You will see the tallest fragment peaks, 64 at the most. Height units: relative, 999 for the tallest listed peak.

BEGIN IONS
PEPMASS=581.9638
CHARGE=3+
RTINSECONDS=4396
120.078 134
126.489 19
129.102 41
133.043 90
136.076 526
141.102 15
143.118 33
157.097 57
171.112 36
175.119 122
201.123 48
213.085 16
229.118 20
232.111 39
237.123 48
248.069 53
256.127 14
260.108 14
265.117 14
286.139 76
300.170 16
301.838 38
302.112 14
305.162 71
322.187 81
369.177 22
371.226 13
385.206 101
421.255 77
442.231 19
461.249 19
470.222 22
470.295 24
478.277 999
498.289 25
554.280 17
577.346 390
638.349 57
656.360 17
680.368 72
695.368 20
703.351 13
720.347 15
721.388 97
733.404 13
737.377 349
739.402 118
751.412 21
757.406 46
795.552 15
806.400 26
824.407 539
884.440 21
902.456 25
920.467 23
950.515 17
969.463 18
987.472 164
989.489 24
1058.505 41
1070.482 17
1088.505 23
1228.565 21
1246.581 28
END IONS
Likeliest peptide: VGIDLGTTYSC(+57.02)VGVFR
Conf.: confident
Molecular formula: C77H122N20O24S
Calculated mass: 1742.8662 Da
Precursor mass error: +2.0 ppm
Explained intensity: 89%
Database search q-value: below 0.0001
Species: Sordaria macrospora
Neutral mass: 1742.870 Da
Peptide ends: one end was not made by the enzyme
Stretches of unproven order: V1-G2, I3-D4, G6-T7
Labelled peaks: y1 = 175.119 | y2 = 322.187 | y3 = 421.255 | y4 = 478.277 | y5 = 577.346 | y6 = 737.377 | y7 = 824.407 | y8 = 987.472 | y9 = 1088.505 | y11 = 1246.581 | b2 = 157.097 | b4 = 385.206 | b5 = 498.289 | b7 = 656.360 | b8 = 757.406 | b9 = 920.467 | y2-NH3 = 305.162 | y4-NH3 = 461.249 | y6-NH3 = 720.347 | y7-H2O = 806.400 | y8-H2O = 969.463 | y11-H2O = 1228.565 | b7-H2O = 638.349 | b8-H2O = 739.402 | b9-H2O = 902.456 | b10-H2O = 989.489 | a2 = 129.102 | a5 = 470.295 | int. GI-CO = 143.118 | int. GI = 171.112 | int. ID-CO = 201.123 | int. ID = 229.118 | int. C(+57.02)V-CO = 232.111 | int. TY-CO = 237.123 | int. SC(+57.02) = 248.069 | int. C(+57.02)V = 260.108 | int. TY = 265.117 | int. GID = 286.139 | imm(F) = 120.078 | imm(C(cam)) = 133.043 | imm(Y) = 136.076

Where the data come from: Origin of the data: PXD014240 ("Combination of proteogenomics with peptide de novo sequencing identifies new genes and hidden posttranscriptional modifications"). The biological material was derived from Sordaria macrospora. Experimental condition: strain: R19027 (wild type); genotype: wild type; genome: PRJNA391581; material: mycelium; time: 7 days; medium: BMM liquid medium; method: trypsin digestion, pH 8. Enzymatic digestion was performed using trypsin.